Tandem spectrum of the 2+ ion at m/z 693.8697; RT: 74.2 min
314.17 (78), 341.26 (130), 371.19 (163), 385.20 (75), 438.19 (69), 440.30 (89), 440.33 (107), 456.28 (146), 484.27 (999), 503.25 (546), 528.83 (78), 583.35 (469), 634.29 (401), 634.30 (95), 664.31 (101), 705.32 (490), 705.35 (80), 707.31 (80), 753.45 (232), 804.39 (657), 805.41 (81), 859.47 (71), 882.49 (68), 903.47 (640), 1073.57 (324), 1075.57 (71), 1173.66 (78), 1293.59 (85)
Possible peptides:
  DVVGLVVAMPDGSK | 0.99
Calculated monoisotopic mass: 1385.7225 Da
Backbone bonds with an ion: 7 of 13
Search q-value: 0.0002
Source protein: Tail fiber protein (A0A6M4B9N9)
Residues the ladder does not order: D1-V3, P10-K14
Peaks accounted for: 484.27 b5, 804.39 y8, 903.47 y9, 503.25 y5, 705.32 y7, 583.35 b6, 634.29 y6, 1073.57 y11, 753.45 b8, 371.19 b4, 456.28 a5, 314.17 b3

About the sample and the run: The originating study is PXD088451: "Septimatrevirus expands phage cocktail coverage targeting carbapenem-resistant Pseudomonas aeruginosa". The peptides result from digestion with trypsin. Data were collected on timsTOF HT.